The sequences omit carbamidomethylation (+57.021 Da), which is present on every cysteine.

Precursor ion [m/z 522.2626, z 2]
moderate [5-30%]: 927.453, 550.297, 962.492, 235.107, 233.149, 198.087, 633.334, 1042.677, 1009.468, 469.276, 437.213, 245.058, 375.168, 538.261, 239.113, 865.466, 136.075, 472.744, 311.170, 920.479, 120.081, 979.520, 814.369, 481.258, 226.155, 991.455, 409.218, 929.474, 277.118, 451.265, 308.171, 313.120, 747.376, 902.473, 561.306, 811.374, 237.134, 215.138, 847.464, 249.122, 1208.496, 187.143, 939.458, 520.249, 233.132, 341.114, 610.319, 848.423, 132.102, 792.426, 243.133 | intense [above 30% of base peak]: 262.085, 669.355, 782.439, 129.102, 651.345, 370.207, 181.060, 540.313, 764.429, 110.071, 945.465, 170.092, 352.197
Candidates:
#1 NM[+15.9949]LEAVHTI | firm
Modifications: oxidation on M2 | Formula: C44H74N12O15S | Theoretical neutral mass: 1042.5117 Da | Mass error: -1.0 ppm | Explained intensity: 58% | Bonds covered: 8 of 8 | Protein: Dual specificity protein kinase TTK (TTK, P33981) | Neutral mass: 1042.511 Da | Residues whose order the peaks leave open: none
Peak annotations: y1 at 132.102, y2 at 233.149, y3 at 370.207, y4 at 469.276, y5 at 540.313, y6 at 669.355, y7 at 782.439, y8 at 929.474, b2 at 262.085, b3 at 375.168, b7 at 811.374, y2-H2O at 215.138, y3-H2O at 352.197, y4-H2O at 451.265, y6-H2O at 651.345, y7-H2O at 764.429, b2-CH4SO at 198.087, b2-NH3 at 245.058, b3-CH4SO at 311.170, b6-CH4SO at 610.319, b7-CH4SO at 747.376, b8-CH4SO at 848.423, internal-VH at 237.134, internal-HT at 239.113, internal-LE at 243.133, internal-AVH at 308.171, internal-AVHT at 409.218, internal-EAVH at 437.213, imm H at 110.071

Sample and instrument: The sample: organism: Homo sapiens infected with Mycobacterium bovis BCG; strain: THP-1; material: macrophage-like cells (PMA-differentiated); treatment: infection with BCG-GFP; extract: HLA class I-bound peptides (W6/32 immunoprecipitation); fraction: pooled even HPLC fractions. Which protease was used? None; the peptides were measured undigested. Mass spectrometer used: Orbitrap Fusion Lumos.